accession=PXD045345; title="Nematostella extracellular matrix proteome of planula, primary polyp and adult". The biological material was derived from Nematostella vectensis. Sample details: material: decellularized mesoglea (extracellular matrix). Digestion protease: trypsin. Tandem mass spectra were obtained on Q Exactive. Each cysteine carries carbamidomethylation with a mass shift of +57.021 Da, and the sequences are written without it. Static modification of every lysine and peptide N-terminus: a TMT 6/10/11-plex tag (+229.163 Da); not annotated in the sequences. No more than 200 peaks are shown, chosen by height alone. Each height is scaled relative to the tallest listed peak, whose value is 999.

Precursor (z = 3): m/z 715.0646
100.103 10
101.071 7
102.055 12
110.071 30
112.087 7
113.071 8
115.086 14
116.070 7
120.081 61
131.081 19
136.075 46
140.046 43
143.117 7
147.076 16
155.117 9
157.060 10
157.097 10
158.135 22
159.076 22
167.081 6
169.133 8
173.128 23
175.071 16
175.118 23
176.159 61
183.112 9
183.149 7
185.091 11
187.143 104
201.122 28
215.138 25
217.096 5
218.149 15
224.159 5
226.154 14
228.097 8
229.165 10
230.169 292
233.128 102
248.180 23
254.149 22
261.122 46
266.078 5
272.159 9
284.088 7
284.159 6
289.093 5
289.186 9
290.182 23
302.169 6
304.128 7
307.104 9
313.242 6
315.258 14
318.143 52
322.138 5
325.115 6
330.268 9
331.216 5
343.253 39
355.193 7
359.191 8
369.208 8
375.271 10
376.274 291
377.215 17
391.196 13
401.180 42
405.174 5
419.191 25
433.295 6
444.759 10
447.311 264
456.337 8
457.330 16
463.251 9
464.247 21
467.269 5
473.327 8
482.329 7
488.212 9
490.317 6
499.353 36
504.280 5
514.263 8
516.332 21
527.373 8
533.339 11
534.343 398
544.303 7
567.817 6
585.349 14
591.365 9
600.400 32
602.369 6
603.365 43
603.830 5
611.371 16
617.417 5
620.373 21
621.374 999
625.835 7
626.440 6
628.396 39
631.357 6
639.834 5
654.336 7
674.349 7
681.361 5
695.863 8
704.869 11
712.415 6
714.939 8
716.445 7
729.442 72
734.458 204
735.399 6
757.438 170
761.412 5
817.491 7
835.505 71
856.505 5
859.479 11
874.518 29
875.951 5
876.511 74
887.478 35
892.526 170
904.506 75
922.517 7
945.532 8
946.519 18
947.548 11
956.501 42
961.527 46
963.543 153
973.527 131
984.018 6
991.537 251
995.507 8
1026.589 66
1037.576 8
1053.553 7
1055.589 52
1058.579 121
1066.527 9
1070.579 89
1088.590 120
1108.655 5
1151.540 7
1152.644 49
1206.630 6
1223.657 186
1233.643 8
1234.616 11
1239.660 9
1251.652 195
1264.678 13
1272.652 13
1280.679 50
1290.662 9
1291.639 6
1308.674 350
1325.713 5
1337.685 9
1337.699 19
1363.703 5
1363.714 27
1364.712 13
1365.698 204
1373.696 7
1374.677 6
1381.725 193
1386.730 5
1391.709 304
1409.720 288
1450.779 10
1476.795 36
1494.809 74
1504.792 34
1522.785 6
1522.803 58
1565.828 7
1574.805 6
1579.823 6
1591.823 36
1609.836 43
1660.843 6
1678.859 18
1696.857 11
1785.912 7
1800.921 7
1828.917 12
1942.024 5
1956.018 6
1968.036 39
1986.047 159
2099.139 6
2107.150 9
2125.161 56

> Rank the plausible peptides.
{"LREEFSPYGTISSAK": "99%"}

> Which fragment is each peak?
m/z 621.374: y4
m/z 534.343: y3
m/z 1308.674: b9
m/z 1391.709: b10-18
m/z 230.169: whole tag
m/z 376.274: y1
m/z 1409.720: b10
m/z 447.311: y2
m/z 991.537: b6
m/z 734.458: y5
m/z 1251.652: b8
m/z 1381.725: a10
m/z 1223.657: a8
m/z 892.526: y7
m/z 757.438: b4
m/z 963.543: a6
m/z 973.527: b6-18
m/z 1088.590: b7
m/z 187.143: int(TI-28)
m/z 233.128: int(PY-28)
m/z 1070.579: b7-18
m/z 904.506: b5
m/z 876.511: a5
m/z 1494.809: a11
m/z 729.442: a4
m/z 835.505: y6
m/z 120.081: imm(F)
m/z 1522.803: b11
m/z 1055.589: y8
m/z 318.143: int(PYG)
m/z 1280.679: a9
m/z 1152.644: y9
m/z 136.075: imm(Y)
m/z 261.122: int(PY)
m/z 603.365: y4-18
m/z 1609.836: b12
m/z 628.396: b3
m/z 343.253: b1
m/z 1591.823: b12-18
m/z 499.353: b2
m/z 887.478: b5-17
m/z 1504.792: b11-18
m/z 600.400: a3
m/z 874.518: y7-18
m/z 201.122: int(IS)
m/z 215.138: int(TI)
m/z 419.191: int(PYGT)
m/z 173.128: int(IS-28)
m/z 254.149: int(GTI-18)
m/z 159.076: int(GT)
m/z 516.332: y3-18
m/z 131.081: int(GT-28)
m/z 1678.859: b13-18
m/z 147.076: int(SS-28)
m/z 175.071: int(SS)
m/z 611.371: b3-17
m/z 315.258: a1
m/z 102.055: imm(E)
m/z 185.091: int(SP)
m/z 1234.616: b8-17
m/z 1696.857: b13
m/z 157.060: int(SS-18)
m/z 157.097: int(SP-28)
m/z 183.112: int(IS-18)
m/z 272.159: int(GTI)
m/z 1290.662: b9-18
m/z 1037.576: y8-18
m/z 1233.643: b8-18
m/z 359.191: int(GTIS)
m/z 1800.921: y14
m/z 482.329: b2-17
m/z 112.087: imm(R-17)
m/z 817.491: y6-18
m/z 304.128: int(YGT-18)
m/z 567.817: y9-18(2+)
m/z 1291.639: b9-17
m/z 167.081: int(SP-18)
m/z 284.159: int(TIS-18)
m/z 302.169: int(TIS)
m/z 405.174: int(SPYG)
m/z 224.159: y2(2+)
m/z 1386.730: y11
m/z 322.138: int(YGT)
m/z 875.951: b14-17(2+)

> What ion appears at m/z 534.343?
Assignment for m/z 534.343: y3, i.e. the last 3 residues (SAK), charge 1+.

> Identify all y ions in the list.
y1, y2, y3, y4, y5, y6, y7, y8, y9, y11 and y14.

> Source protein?
Polyadenylate-binding protein (NEMVEDRAFT_v1g230864, A7SSV8), residues 313 to 327.

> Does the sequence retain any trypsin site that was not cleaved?
Missed cleavage count: 1; located after R2.